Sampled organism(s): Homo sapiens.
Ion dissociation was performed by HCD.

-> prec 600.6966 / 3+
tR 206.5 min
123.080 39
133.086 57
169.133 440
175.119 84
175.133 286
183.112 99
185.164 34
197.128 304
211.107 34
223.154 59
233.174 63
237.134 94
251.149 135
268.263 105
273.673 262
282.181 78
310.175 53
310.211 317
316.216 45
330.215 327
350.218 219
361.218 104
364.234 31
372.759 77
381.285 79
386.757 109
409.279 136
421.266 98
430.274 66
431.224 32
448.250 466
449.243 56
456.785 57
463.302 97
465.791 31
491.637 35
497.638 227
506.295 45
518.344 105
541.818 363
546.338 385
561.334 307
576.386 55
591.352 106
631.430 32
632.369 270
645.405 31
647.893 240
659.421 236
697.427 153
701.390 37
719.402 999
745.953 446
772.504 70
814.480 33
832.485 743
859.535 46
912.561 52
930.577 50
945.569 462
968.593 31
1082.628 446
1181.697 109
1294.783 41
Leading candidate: [-17.0265]-QVVPVLVHLLSAISSVR, 99%
Mods: cyclisation to pyroglutamate on the N-terminus
Monoisotopic mass: 1799.0669 Da
Share of listed intensity explained: 79%
Protein: Exosome RNA helicase MTR4 (MTREX, P42285)
Position in protein: 727-743
Measured neutral mass: 1799.068 Da
Fragment matches: y1 +R (175.119); y3 +SV (361.218); y4 +S (448.250); y5 +I (561.334); y6 +A (632.369); y7 +S (719.402); y8 +L (832.485); y9 +L (945.569); y10 +H (1082.628); y10++ (541.818); y11 +V (1181.697); y11++ (591.352); y12 +L (1294.783); y12++ (647.893); y13++ +V (697.427); y14++ +P (745.953); y14+++ (497.638); b2 +[-17.0265]-QV (211.107); b3 +V (310.175); b5 +PV (506.295); b9 (968.593); y4-NH3 (431.224); y7-H2O (701.390); y8-H2O (814.480); a2 (183.112); a3 (282.181); int. VP-CO (169.133); int. VP (197.128); int. HL-CO (223.154); int. VH (237.134); int. HL (251.149); int. PVL (310.211); int. LVH (350.218); int. HLL (364.234); int. VPVL (409.279); int. LVHL (463.302); int. PVLVH (546.338); int. PVLVHL (659.421)